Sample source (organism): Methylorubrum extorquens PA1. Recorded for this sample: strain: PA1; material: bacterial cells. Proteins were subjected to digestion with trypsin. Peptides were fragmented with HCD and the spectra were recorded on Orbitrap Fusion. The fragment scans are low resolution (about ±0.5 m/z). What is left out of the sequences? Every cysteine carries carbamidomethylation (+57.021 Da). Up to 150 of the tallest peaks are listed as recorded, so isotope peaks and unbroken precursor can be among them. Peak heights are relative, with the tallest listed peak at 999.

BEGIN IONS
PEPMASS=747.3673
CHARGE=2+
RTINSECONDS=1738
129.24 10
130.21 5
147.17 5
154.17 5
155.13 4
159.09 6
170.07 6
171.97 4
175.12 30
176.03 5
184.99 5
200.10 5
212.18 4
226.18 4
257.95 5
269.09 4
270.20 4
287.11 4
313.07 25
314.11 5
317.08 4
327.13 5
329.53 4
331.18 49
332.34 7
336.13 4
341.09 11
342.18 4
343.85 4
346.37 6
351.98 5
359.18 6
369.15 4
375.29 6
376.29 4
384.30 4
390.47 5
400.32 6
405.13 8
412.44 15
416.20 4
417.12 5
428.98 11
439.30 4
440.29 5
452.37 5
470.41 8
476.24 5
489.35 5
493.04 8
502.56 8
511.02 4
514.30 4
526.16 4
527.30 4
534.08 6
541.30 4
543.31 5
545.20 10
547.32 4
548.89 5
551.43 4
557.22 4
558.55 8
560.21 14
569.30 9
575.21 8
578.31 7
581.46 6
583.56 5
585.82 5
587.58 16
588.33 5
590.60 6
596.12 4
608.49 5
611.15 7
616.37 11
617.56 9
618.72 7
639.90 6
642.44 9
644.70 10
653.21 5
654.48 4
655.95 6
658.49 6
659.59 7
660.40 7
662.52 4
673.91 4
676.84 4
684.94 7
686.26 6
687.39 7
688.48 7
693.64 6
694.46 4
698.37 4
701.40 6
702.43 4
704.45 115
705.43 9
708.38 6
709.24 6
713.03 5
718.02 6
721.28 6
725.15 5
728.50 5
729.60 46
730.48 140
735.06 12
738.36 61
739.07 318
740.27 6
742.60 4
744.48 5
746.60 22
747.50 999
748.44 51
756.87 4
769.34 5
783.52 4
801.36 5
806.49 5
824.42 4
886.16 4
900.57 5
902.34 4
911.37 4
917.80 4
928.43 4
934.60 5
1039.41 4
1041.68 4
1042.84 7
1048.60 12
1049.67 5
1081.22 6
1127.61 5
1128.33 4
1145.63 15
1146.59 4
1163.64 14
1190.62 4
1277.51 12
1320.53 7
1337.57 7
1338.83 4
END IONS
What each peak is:
175.12 → y1
331.18 → y2
1163.64 → b11
313.07 → y2-H2O
341.09 → b4-NH3
1145.63 → b11-H2O
738.36 → prec-H2O++
1146.59 → b11-H2O M+1
Peptide: QASAANQFVMDRR
Probability: 98%
Theoretical neutral mass: 1492.7205 Da | Explained intensity: 8% | From protein: Alcohol dehydrogenase (adhA, Q49134) | Location: 363-375 | Taxon: Methylorubrum extorquens | Order not fixed by the main ion series: Q1-D11